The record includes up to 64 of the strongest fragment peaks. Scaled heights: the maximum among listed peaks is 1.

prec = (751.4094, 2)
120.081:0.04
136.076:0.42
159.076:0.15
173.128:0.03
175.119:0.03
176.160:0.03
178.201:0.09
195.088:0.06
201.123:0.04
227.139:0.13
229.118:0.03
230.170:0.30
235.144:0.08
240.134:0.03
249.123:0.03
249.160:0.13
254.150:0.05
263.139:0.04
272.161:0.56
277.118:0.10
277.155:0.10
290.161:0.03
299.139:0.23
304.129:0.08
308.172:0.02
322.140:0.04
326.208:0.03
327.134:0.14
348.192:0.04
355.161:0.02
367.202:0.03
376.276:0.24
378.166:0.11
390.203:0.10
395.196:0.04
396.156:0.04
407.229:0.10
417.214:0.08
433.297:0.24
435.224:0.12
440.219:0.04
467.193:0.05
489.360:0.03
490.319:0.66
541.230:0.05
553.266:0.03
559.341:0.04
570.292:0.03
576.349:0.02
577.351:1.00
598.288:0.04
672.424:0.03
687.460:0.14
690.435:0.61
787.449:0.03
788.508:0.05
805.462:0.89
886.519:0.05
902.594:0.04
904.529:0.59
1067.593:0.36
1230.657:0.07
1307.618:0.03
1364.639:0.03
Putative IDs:
* SALYYVDLSGGK[TMT6plex] [high]
Modifications: a TMT 6/10/11-plex tag on K12
Precursor mass error: +1.0 ppm
Matched intensity: 85%
Backbone bonds with an ion: 10 of 11
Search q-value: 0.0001
From protein: Acylamino-acid-releasing enzyme (Apeh, Q8R146)
Precursor neutral mass: 1500.804 Da
Order not fixed by the main ion series: S1-A2
What each peak is: 376.276 is y1; 433.297 is y2; 490.319 is y3; 577.351 is y4; 690.435 is y5; 805.462 is y6; 904.529 is y7; 1067.593 is y8; 1230.657 is y9; 159.076 is b2; 272.161 is b3; 435.224 is b4; 598.288 is b5; 559.341 is y4-H2O; 672.424 is y5-H2O; 787.449 is y6-H2O; 886.519 is y7-H2O; 254.150 is b3-H2O; 417.214 is b4-H2O; 407.229 is a4; 570.292 is a5; 173.128 is LS-CO internal; 201.123 is LS internal; 229.118 is DL internal; 235.144 is YV-CO internal; 249.160 is LY-CO internal; 263.139 is YV internal; 277.155 is LY internal; 299.139 is YY-CO internal; 327.134 is YY internal; 348.192 is ALY internal; 378.166 is YVD internal; 440.219 is LYY internal; 541.230 is YYVD internal; 136.076 is imm(Y); 230.170 is cleaved tag

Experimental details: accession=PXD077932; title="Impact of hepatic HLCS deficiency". The sample under study is from Mus musculus. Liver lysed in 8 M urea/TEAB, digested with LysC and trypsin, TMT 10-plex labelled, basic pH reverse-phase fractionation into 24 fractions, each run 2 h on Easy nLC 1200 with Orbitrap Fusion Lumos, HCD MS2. The sample: run type: fraction series; material: liver; genotype: Hlcs floxed; time: 24 h fasted; tmt mix: eGFP-injected control and iCre-injected Hlcs liver knockout; fraction: 1. The peptides come from proteins digested with trypsin. Note that the data were acquired on Orbitrap Fusion Lumos with HCD fragmentation.